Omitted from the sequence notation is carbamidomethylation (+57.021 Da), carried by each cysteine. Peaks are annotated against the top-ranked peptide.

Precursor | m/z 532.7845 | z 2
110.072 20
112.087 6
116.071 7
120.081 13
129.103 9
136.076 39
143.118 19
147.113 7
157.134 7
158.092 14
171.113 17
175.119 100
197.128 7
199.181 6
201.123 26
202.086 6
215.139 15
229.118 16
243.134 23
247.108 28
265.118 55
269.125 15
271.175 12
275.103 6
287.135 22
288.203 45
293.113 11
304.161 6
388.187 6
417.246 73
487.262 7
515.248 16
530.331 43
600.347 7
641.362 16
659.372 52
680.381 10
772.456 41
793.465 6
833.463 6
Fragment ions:
- y1 +R, 175.119
- y2 +L, 288.203
- y3 +E, 417.246
- y4 +L, 530.331
- y5 +E, 659.372
- y6 +L, 772.456
- b2 +EY, 293.113
- y1-NH3, 158.092
- y2-NH3, 271.175
- y5-H2O, 641.362
- b2-H2O, 275.103
- b3-H2O, 388.187
- a2, 265.118
- int. LE-CO, 215.139
- int. LE, 243.134
- imm(R-NH3), 112.087
- imm(Y), 136.076
Proposed peptide: EYLELELR
Match confidence: 99%
Modifications: none
Formula: C48H77N11O16
Precursor error: -0.5 ppm
Share of listed intensity explained: 66%
Bond coverage: 6 of 7
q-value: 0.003
Precursor neutral mass: 1063.554 Da
Order taken from the database: E1-Y2

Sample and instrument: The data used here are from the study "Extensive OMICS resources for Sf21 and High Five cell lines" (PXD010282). Species in the dataset: Spodoptera frugiperda and Trichoplusia ni. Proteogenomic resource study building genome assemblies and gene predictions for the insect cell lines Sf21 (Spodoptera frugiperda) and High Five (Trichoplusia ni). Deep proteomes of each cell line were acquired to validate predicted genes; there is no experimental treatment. Experimental condition: strain: Sf21; material: cells; extract: tryptic peptides, high pH reversed-phase prefractionated; method: MaxQuant Andromeda peak list, HCD FTMS. Proteins were subjected to digestion with trypsin. The software merged each recognised isotope cluster into one peak at charge 1.